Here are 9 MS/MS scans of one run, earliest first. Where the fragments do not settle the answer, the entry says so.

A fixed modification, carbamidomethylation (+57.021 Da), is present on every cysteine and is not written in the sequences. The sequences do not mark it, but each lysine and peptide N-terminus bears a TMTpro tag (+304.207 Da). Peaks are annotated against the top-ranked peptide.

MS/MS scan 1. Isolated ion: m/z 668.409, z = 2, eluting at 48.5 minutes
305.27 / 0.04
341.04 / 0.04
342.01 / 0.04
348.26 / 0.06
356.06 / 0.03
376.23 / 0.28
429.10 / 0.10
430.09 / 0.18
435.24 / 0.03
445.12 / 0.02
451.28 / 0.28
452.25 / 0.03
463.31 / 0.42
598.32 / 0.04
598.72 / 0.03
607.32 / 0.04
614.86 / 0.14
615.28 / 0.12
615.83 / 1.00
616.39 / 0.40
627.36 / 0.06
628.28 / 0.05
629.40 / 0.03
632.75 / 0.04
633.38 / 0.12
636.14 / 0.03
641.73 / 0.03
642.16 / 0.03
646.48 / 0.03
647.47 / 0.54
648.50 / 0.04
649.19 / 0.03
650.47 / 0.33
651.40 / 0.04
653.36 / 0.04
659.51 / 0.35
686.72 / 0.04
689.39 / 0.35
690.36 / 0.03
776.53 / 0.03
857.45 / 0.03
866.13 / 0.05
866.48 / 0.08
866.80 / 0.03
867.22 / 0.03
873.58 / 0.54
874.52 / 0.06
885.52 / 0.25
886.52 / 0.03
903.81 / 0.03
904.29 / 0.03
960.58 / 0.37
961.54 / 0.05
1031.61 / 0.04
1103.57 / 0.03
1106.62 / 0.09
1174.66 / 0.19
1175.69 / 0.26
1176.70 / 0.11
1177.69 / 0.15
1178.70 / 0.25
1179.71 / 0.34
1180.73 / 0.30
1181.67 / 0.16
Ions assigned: 451.28 y1 +K, 647.47 y3 +PV, 776.53 y4 +E, 873.58 y5 +P, 960.58 y6 +S, 376.23 b1 +A, 463.31 b2 +S, 689.39 b4 +PE, 885.52 b6 +PV, 348.26 a1, 435.24 a2, 659.51 prec-H2O²⁺, 452.25 y1+i, 648.50 y3+i, 690.36 b4+i, 874.52 y5+i, 886.52 b6+i, 961.54 y6+i
Best hit: ASPEPVK
Estimated confidence: 98%
Alternatives: none
Modified residues: only the fixed ones | Calculated mass: 1334.8055 Da | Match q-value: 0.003 | Organism: Streptomyces formicae | Neutral mass: 1334.803 Da

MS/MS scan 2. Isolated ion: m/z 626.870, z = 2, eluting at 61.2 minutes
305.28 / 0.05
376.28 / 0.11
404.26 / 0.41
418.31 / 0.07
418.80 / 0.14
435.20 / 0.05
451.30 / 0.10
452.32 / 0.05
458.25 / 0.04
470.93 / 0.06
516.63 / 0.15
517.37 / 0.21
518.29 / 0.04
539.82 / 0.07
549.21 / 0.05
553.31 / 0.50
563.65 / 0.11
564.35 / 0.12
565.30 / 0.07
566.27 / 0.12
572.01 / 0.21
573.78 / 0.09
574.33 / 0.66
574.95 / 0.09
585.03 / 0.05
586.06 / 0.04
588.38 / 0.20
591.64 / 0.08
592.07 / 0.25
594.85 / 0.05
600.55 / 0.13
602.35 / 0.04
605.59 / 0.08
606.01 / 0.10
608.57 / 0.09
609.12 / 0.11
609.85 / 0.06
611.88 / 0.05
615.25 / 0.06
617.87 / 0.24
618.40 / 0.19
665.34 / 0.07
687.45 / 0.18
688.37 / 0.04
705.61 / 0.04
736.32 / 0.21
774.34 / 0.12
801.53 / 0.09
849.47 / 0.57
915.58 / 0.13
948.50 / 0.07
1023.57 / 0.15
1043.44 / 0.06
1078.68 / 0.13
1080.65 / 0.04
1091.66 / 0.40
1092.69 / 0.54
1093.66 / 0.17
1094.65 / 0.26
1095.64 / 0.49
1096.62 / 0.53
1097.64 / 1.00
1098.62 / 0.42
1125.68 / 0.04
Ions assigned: 566.27 y4, 665.34 y5 +V, 736.32 y6 +A, 849.47 y7 +L, 404.26 b1 +V, 517.37 b2 +L, 588.38 b3 +A, 687.45 b4 +V, 801.53 b5 +N, 915.58 b6 +N, 1078.68 b7 +Y, 435.20 y3-NH3, 549.21 y4-NH3, 376.28 a1, 617.87 prec-H2O²⁺, 518.29 b2+i, 688.37 b4+i
Best hit: VLAVNNYR
Estimated confidence: 99%
Alternatives: none
Modified residues: only the fixed ones | Calculated mass: 1251.7260 Da | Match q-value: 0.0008 | Neutral mass: 1251.725 Da

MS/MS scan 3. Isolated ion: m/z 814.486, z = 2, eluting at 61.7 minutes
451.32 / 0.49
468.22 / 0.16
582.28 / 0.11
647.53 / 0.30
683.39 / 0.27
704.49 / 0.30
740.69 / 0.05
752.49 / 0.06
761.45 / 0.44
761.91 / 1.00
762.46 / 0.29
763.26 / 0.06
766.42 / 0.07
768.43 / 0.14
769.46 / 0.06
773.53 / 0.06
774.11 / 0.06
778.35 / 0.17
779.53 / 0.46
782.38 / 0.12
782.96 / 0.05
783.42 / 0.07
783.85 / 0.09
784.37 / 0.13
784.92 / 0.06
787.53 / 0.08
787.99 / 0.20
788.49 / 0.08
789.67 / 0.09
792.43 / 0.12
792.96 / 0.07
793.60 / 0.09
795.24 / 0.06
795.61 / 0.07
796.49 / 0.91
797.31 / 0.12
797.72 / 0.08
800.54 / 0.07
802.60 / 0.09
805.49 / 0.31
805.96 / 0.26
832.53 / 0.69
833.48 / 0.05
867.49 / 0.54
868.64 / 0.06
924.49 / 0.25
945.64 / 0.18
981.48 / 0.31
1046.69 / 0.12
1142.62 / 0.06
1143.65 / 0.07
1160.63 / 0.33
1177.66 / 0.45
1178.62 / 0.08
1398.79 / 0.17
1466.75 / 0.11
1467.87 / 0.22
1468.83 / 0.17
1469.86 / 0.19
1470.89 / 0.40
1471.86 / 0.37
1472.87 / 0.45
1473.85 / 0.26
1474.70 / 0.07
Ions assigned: 451.32 y1 +K, 647.53 y3 +PV, 704.49 y4 +G, 761.45 y5 +G, 832.53 y6 +A, 945.64 y7 +I, 1046.69 y8 +T, 1160.63 y9 +N, 468.22 b1 +Y, 582.28 b2 +N, 683.39 b3 +T, 796.49 b4 +I, 867.49 b5 +A, 924.49 b6 +G, 981.48 b7 +G, 1177.66 b9 +PV, 1142.62 y9-H2O, 1143.65 y9-NH3, 778.35 b4-H2O, 768.43 a4, 805.49 prec-H2O²⁺, 797.31 b4+i, 833.48 y6+i, 868.64 b5+i, 1178.62 b9+i
Best hit: YNTIAGGPVK
Estimated confidence: 99%
Alternatives: none
Modified residues: only the fixed ones | Calculated mass: 1626.9590 Da | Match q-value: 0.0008 | Organism: Streptomyces formicae | Neutral mass: 1626.957 Da

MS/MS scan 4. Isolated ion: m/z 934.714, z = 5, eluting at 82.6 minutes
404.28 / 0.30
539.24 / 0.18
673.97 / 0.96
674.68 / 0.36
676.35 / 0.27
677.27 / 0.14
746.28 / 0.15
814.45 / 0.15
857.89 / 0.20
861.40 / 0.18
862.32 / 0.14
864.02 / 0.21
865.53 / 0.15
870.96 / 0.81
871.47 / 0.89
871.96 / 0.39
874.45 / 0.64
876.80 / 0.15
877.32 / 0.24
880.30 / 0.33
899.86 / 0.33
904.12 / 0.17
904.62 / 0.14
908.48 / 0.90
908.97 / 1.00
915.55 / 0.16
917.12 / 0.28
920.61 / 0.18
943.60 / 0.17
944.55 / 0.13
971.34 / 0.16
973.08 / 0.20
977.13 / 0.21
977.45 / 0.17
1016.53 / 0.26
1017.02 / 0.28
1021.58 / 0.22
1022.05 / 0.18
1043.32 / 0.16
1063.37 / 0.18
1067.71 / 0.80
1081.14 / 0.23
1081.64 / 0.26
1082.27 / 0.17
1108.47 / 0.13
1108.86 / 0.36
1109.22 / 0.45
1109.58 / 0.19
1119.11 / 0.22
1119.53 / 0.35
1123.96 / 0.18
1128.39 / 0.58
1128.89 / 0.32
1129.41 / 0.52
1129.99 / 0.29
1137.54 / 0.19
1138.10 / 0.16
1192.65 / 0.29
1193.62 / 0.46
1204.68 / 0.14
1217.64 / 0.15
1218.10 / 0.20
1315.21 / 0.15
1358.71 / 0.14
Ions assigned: 1204.68 y8, 973.08 y16²⁺, 1016.53 y17²⁺ +S, 1081.14 y18²⁺ +E, 1137.54 y19²⁺ +L, 1218.10 y20²⁺ +C, 857.89 y21³⁺ +H, 1108.47 y29³⁺, 404.28 b1 +V, 673.97 b8²⁺, 814.45 b11²⁺ +PAL, 864.02 b12²⁺ +V, 920.61 b13²⁺ +L, 977.13 b23³⁺, 1193.62 b30³⁺, 870.96 y14²⁺ or y22-H2O³⁺
Best hit: VPGSKPGDPALVLSNGHCLESGFPGPGEVLVNKPSSR selected as M+1
Estimated confidence: 75%
Alternatives: VPGSKPGDPALVLSN[Deamidated]GHCLESGFPGPGEVLVNKPSSR (prob. 15%)
Organism: Streptomyces formicae | Neutral mass: 4668.534 Da (M+1 peak)

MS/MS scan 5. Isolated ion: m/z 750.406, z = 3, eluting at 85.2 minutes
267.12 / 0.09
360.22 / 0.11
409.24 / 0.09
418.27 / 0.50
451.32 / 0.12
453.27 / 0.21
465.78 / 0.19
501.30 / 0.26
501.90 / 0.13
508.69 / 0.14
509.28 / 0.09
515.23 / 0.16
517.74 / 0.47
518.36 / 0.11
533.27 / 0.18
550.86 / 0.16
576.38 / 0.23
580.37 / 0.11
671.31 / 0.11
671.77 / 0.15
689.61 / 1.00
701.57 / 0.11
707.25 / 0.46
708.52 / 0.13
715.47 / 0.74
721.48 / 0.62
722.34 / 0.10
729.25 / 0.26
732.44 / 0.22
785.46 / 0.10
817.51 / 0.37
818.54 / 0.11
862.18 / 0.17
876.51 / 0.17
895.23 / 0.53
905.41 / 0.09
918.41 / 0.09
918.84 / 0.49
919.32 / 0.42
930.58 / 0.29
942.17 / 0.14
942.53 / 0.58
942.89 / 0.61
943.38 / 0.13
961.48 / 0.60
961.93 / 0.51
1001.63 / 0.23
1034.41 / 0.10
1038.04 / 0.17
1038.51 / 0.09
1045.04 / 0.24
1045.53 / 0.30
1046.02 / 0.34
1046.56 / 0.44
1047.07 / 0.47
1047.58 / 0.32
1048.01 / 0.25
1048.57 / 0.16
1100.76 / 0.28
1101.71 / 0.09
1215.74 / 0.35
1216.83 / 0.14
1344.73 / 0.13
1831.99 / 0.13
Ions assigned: 418.27 y3 +SRR, 533.27 y4 +N[Deamidated], 267.12 y4²⁺, 360.22 y6²⁺ +SV, 905.41 y8 +GE, 453.27 y8²⁺, 1034.41 y9 +E, 517.74 y9²⁺, 576.38 b3 +ASL, 689.61 b4 +I, 817.51 b5 +Q, 409.24 b5²⁺, 930.58 b6 +I, 465.78 b6²⁺, 1001.63 b7 +A, 501.30 b7²⁺, 1100.76 b8 +V, 550.86 b8²⁺, 1215.74 b9 +D, 1344.73 b10 +E, 701.57 b11²⁺ +G, 1831.99 b15, 1038.04 b17²⁺ +SR, 818.54 b5+i, 1101.71 b8+i, 1216.83 b9+i
Best hit: ASLIQIAVDEGESVN[Deamidated]SRR
Estimated confidence: 98%
Alternatives: none
Modified residues: deamidation on N15 | Calculated mass: 2248.1984 Da | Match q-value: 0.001 | Organism: Streptomyces formicae | Neutral mass: 2248.196 Da

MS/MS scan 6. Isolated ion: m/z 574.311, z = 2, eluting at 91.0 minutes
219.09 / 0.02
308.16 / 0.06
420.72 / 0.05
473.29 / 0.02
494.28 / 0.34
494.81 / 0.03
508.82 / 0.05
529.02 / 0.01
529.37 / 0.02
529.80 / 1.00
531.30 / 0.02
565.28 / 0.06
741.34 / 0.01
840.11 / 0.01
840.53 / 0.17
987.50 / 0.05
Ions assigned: 308.16 y3 +FAA, 741.34 b3 +YCL, 840.53 b4 +V, 987.50 b5 +F, 565.28 prec-H2O²⁺
Best hit: YCLVFAA
Estimated confidence: 85%
Alternatives: something unlisted (prob. 15%)
Modified residues: only the fixed ones | Calculated mass: 1146.6068 Da | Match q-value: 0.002 | Neutral mass: 1146.607 Da

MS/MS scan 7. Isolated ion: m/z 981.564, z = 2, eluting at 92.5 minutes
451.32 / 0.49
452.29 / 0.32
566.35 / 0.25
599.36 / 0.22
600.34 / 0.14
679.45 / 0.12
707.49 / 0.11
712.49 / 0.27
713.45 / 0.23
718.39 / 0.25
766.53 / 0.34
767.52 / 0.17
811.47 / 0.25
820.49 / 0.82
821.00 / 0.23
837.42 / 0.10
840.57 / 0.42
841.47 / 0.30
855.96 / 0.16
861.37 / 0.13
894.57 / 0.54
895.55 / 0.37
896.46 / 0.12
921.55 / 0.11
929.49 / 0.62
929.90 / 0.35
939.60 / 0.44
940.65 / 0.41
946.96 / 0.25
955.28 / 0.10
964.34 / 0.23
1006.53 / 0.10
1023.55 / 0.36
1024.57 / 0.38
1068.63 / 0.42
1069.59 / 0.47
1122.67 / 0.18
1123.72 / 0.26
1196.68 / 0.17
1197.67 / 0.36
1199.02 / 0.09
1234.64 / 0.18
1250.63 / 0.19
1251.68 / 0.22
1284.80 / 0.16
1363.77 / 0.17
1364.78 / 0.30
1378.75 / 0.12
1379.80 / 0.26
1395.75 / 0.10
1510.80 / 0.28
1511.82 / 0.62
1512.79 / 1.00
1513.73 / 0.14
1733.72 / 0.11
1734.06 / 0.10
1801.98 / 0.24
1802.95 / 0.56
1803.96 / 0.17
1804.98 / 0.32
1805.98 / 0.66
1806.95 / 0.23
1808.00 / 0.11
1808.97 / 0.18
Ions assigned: 451.32 y1 +K, 566.35 y2 +D, 679.45 y3 +I, 766.53 y4 +S, 837.42 y5 +A, 894.57 y6 +G, 1023.55 y7 +E, 1122.67 y8 +V, 1250.63 y9 +Q, 1363.77 y10 +L, 1510.80 y11 +F, 599.36 b2 +FF, 712.49 b3 +L, 840.57 b4 +Q, 939.60 b5 +V, 1068.63 b6 +E, 1196.68 b8 +GA, 1511.82 b11 +SID, 820.49 y5-NH3, 1006.53 y7-NH3, 921.55 b5-H2O, 1378.75 b10-H2O, 1379.80 b10-NH3, 767.52 y4+i, 895.55 y6+i
Best hit: FFLQVEGASIDK
Estimated confidence: 99%
Alternatives: none
Modified residues: only the fixed ones | Calculated mass: 1961.1119 Da | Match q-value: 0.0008 | Organism: Streptomyces formicae | Neutral mass: 1961.113 Da

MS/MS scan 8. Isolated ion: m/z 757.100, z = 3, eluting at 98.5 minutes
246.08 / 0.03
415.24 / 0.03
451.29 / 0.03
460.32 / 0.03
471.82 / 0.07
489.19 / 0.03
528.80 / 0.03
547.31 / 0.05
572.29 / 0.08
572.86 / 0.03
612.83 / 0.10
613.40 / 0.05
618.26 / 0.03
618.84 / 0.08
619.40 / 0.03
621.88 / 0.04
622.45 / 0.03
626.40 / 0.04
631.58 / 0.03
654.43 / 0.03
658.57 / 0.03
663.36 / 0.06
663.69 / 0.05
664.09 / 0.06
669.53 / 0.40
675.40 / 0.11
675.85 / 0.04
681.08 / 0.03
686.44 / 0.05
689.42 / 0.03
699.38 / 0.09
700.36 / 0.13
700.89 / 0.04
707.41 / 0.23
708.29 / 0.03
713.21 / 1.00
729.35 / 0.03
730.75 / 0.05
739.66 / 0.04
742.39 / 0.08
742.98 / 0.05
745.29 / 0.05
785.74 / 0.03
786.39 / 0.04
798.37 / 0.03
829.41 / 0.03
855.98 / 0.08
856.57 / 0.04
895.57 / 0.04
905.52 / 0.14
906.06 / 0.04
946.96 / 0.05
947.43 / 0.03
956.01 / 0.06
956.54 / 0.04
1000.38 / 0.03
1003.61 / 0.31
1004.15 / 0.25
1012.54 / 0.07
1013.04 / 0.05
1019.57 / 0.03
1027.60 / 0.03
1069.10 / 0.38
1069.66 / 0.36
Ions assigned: 246.08 y2 +IN, 460.32 y4 +TL, 786.39 y7 +NIV, 1027.60 y9 +QL, 547.31 b2 +QN, 829.41 b5 +PGQ, 905.52 b14²⁺, 1069.10 b17²⁺ +TLI, 654.43 y6-H2O, 626.40 b3-H2O, 612.83 b9-H2O²⁺, 1003.61 b16-H2O²⁺
Best hit: QNPGQLNSVQLNIVTLIN
Estimated confidence: 90%
Alternatives: none
Modified residues: only the fixed ones | Calculated mass: 2268.2762 Da | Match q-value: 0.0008 | Organism: Streptomyces formicae | Neutral mass: 2268.278 Da

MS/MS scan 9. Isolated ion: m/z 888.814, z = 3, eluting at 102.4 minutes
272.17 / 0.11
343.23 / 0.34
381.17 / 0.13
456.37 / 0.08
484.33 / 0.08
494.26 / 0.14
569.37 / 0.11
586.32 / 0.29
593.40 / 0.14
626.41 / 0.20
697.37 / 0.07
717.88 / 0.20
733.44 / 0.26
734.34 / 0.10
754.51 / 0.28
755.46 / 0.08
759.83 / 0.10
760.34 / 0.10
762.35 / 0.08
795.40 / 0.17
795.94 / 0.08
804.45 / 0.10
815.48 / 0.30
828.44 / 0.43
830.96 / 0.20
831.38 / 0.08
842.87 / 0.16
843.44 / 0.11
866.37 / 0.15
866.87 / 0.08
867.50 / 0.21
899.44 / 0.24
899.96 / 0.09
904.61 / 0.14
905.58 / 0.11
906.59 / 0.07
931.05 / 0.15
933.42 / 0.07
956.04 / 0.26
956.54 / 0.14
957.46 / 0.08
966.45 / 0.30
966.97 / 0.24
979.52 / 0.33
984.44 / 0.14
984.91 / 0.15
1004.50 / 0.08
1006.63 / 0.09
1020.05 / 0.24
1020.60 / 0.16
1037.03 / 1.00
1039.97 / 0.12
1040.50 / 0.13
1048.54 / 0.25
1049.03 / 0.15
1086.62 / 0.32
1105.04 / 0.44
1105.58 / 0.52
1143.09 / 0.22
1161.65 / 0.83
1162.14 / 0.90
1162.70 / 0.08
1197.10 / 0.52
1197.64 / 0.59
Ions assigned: 272.17 y2 +PR, 343.23 y3 +A, 456.37 y4 +L, 626.41 y6 +GL, 697.37 y7 +A, 754.51 y8 +G, 842.87 b12²⁺, 956.04 b14²⁺ +LI, 984.91 b15²⁺ +G, 1020.05 b16²⁺ +A, 1105.58 b18²⁺ +GL, 1161.65 b19²⁺ +L, 1197.10 b20²⁺ +A, 569.37 y5 or b2, 867.50 y9 or b5, 899.44 b13²⁺ or y17²⁺, 1048.54 y20²⁺ or b17²⁺, 755.46 y8+i
Best hit: YTLGQTSQEADWLIGAGLLAPR
Estimated confidence: 90%
Alternatives: none
Modified residues: only the fixed ones | Calculated mass: 2663.4244 Da | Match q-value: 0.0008 | Organism: Streptomyces formicae | Neutral mass: 2663.420 Da

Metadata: Material from Streptomyces formicae was analysed. Sample conditions: material: whole-cell biomass; medium: SFM agar; time: 5 days growth. Protease used: trypsin. The fragmentation method was CID, and the measurements were made on Orbitrap Eclipse. Fragment tolerance: 0.5 m/z.